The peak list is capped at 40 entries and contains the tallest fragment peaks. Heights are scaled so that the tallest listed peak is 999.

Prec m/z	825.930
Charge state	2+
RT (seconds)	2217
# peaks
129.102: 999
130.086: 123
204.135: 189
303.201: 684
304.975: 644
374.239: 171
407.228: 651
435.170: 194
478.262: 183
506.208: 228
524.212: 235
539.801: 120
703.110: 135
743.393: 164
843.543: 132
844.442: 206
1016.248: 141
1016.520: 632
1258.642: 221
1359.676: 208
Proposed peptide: KYTEITATHFQGVR
Match confidence: fairly confident, 90%
Mods: none
Molecular formula: C74H115N21O22
Theoretical neutral mass: 1649.8526 Da
Share of listed intensity explained: 23%
Bond coverage: 5 of 13
Source protein: Glycogen debranching enzyme (Agl, F8VPN4)
Residues: 511-524
Measured neutral mass: 1649.845 Da
Order taken from the database: K1-Y2, E4-I5, T6-A7, H9-R14
Fragment annotation: y6 at 743.393, y7 at 844.442, y9 at 1016.520, y11 at 1258.642, y12 at 1359.676

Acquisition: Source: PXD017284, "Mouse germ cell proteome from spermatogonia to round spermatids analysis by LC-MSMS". Sample from Mus musculus. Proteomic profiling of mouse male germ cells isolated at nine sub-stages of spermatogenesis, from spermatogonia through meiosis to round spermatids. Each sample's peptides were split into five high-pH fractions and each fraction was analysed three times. The protein sample was treated with trypsin for digestion. Instrument: Q Exactive HF, HCD.